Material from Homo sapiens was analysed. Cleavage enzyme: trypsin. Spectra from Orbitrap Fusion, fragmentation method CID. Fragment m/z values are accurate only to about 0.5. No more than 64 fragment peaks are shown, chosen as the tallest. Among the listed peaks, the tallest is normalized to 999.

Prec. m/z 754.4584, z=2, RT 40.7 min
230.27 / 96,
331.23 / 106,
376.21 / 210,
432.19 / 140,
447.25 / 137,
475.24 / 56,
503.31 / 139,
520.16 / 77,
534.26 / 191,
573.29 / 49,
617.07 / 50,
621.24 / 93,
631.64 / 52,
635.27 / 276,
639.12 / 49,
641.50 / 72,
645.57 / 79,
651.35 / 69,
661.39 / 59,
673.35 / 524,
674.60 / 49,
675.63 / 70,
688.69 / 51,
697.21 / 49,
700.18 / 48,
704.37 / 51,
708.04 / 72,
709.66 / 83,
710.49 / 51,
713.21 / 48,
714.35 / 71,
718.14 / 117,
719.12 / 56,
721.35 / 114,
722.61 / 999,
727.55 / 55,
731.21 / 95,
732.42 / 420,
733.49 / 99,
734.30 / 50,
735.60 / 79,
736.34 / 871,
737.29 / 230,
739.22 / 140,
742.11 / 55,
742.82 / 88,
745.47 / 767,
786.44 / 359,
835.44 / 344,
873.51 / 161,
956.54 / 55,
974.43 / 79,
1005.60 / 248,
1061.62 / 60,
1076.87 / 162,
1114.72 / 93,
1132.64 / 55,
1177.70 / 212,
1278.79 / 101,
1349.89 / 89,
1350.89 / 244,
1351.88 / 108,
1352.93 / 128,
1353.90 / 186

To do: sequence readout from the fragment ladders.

The precursor has m/z 754.4584 and charge 2+, which gives a neutral mass of 1506.902 Da.

y ions, from the C-terminus, starting at water plus a proton (19.018):
y1 376.21: +357.19 = K(+229.16)
y2 447.25: +71.04 = A
y3 534.26: +87.01 = S
y4 635.27: +101.01 = T
y5 722.61: +87.34 = S
y6 835.44: +112.83 = L/I
y(n) 1005.60: +170.16 = a gap that may be A + V, or G + L/I (this step gives no order)
y(n) 1177.70: +172.10 = a gap that may be A + T, or D + G (this step gives no order)
Taking the last y ion from MH+ leaves 330.21 = T with the terminal +229.16

b series, read from the N-terminus, beginning at a proton (1.007):
b1 331.23: +330.22 = T with the terminal +229.16
b2 432.19: +100.96 = T
b3 503.31: +71.12 = A
b(n) 673.35: +170.04 = a gap that may be A + V, or G + L/I (this step gives no order)
b(n) 786.44: +113.09 = L/I
b(n) 873.51: +87.07 = S
b(n) 974.43: +100.92 = T
b(n) 1061.62: +87.19 = S
b(n) 1132.64: +71.02 = A
Subtract the last b ion from the whole peptide (MH+, less water): 357.26 = K(+229.16)

These singly charged ions give only part of the sequence: [TMT6plex]-TTA{170.04}LSTSAK[TMT6plex]. L stands for leucine or isoleucine, which have the same mass.

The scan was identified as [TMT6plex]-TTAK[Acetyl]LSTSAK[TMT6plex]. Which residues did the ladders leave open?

170.04 = K[Acetyl] (calculated 170.106)
Whole peptide: calculated 1506.902 Da, measured 1506.902.

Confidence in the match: 0.99
Ions assigned: {"331.23": "b1", "376.21": "y1", "432.19": "b2", "447.25": "y2", "475.24": "a3", "503.31": "b3", "534.26": "y3", "635.27": "y4", "673.35": "b4", "704.37": "y5-H2O", "722.61": "y5", "745.47": "prec-H2O++", "786.44": "b5", "835.44": "y6", "873.51": "b6", "956.54": "b7-H2O", "974.43": "b7", "1005.60": "y7", "1061.62": "b8", "1132.64": "b9", "1177.70": "y9"}